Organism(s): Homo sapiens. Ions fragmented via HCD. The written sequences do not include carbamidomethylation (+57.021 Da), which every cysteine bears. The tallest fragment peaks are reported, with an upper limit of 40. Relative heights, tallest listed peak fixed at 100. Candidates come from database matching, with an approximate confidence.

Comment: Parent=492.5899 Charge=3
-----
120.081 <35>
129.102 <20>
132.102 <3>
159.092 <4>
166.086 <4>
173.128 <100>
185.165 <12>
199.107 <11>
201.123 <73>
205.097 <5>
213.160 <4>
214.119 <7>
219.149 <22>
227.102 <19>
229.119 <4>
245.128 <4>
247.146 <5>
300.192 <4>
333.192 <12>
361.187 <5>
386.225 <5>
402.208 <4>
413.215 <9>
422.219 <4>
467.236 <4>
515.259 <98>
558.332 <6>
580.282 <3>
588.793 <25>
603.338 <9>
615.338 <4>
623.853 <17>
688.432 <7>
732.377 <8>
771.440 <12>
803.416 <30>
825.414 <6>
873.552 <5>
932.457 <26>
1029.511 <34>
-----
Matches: {"SLVFPEAENRKW": "90%"}
Mass error: -6.1 ppm; Share of listed intensity explained: 82%; Protein's organism: Homo sapiens; Measured neutral mass: 1474.748 Da; Residues the ladder does not order: S1-L2, N9-R10
Peak labels:
120.081,immonium F
159.092,immonium W
173.128,a(2)
185.165,LV-CO internal
199.107,PE-CO internal
201.123,b(2)
205.097,y(1)
213.160,LV internal
219.149,VF-CO internal
227.102,PE internal
245.128,FP internal
247.146,VF internal
300.192,b(3)
333.192,y(2)
402.208,y(6)²⁺
515.259,y(8)²⁺
580.282,y(9)-NH3²⁺
588.793,y(9)²⁺
603.338,y(4)
732.377,y(5)
803.416,y(6)
932.457,y(7)
1029.511,y(8)